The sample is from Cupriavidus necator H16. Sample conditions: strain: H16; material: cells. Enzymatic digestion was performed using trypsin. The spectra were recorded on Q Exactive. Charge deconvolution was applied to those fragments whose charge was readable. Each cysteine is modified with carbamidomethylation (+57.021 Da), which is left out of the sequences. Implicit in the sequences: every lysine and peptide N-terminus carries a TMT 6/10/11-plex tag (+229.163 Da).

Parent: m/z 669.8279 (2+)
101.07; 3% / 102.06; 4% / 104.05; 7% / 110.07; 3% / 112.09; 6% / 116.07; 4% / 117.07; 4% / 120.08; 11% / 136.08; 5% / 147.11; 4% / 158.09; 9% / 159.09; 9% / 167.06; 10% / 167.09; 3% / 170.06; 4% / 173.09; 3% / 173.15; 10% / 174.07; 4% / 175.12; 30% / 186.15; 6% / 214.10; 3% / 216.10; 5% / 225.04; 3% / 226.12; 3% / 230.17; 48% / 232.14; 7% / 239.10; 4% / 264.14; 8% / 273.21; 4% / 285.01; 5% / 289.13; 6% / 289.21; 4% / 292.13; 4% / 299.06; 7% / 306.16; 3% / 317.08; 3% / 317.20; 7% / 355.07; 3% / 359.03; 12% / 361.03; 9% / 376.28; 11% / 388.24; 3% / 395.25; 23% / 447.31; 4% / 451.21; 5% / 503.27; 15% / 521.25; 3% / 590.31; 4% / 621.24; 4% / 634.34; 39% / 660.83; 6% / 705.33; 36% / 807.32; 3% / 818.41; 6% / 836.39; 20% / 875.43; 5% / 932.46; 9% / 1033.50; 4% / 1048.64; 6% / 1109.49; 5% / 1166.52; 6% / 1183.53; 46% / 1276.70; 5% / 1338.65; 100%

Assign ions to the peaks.
y1 at 175.12; y2 at 306.16; y5 at 521.25; y6 at 634.34; y8 at 836.39; b1 at 317.20; b2 at 388.24; b3 at 503.27; b4 at 590.31; b5 at 705.33; b6 at 818.41; b7 at 875.43; b8 at 932.46; b9 at 1033.50; y1-NH3 at 158.09; y2-NH3 at 289.13; a1 at 289.21; prec-H2O++ at 660.83; prec at 1338.65; int. GGT at 216.10; Imm-M at 104.05; Imm-R-NH3 at 112.09; intact tag at 230.17

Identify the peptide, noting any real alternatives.
1. SADSDLGGTMR (confident)

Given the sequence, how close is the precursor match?
The theoretical m/z is 669.8297, which gives an error of -2.7 ppm.

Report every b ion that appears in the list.
b1, b2, b3, b4, b5, b6, b7, b8 and b9.

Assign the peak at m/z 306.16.
Ion y2 is the peak at m/z 306.16: the last 2 residues (MR), charge 1+.